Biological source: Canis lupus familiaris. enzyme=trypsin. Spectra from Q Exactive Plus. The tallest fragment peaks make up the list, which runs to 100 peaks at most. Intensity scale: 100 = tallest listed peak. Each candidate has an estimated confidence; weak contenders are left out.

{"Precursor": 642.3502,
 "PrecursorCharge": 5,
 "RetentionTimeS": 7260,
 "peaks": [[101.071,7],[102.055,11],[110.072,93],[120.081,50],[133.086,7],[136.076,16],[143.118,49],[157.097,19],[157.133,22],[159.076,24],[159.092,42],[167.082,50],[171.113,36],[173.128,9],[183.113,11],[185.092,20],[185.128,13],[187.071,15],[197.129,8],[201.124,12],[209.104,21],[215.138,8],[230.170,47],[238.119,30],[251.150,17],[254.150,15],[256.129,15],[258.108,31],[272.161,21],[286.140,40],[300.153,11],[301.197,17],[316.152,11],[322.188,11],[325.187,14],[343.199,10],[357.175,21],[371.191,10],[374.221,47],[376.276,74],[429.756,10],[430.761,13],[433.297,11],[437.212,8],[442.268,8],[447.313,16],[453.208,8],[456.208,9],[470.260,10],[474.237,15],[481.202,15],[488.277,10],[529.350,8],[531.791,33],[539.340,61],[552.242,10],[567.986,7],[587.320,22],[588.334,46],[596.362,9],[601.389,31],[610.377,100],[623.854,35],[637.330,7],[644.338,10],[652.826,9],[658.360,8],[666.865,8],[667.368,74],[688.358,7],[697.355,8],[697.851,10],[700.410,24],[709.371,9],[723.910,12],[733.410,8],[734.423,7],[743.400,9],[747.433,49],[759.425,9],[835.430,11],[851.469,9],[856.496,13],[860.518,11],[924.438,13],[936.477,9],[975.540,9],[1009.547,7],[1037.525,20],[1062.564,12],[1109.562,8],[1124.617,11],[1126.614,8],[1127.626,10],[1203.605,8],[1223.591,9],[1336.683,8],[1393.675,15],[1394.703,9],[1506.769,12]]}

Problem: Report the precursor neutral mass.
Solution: 3206.715 Da, i.e. (m/z − 1.00728) × 5.

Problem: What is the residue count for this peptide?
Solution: Number of residues: 29.

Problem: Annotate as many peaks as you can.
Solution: 376.276: y1, 539.340: y2, 610.377: y3, 747.433: y4, 374.221: y4^2, 860.518: y5, 430.761: y5^2, 975.540: y6, 488.277: y6^2, 1062.564: y7, 531.791: y7^2, 588.334: y8^2, 623.854: y9^2, 667.368: y10^2, 723.910: y11^2, 759.425: y12^2, 851.469: y14^2, 567.986: y14^3, 171.113: b2, 286.140: b3, 357.175: b4, 470.260: b5, 743.400: b8, 1393.675: b14, 697.355: b14^2, 1506.769: b15, 658.360: y10-H2O^2, 143.118: a2, 442.268: a5, 157.097: PS-CO internal, 157.133: AL-CO internal, 159.076: SA internal, 167.082: PS-H2O internal, 173.128: LS-CO internal, 183.113: LS-H2O internal, 185.092: PS internal, 185.128: AL internal, 187.071: AD internal, 197.129: LT-H2O internal, 201.124: LS internal, 209.104: AH internal, 215.138: LT internal, 238.119: PSA-H2O internal, 251.150: HL internal, 254.150: TAV-H2O internal, 256.129: PSA internal, 258.108: ADA internal, 272.161: TAV internal, 300.153: DAL internal, 316.152: LSD internal, 322.188: AHL internal, 343.199: TAVA internal, 371.191: ADAL internal, 437.212: AHLD internal, 453.208: SDLH internal, 481.202: HLDD internal, 110.072: imm H, 136.076: imm Y, 230.170: tag ion, 697.851: b14^2 iso1

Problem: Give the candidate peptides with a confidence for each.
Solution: VADALTTAVAHLDDLPSALSALSDLHAYK[TMT6plex]
Estimated confidence: 99%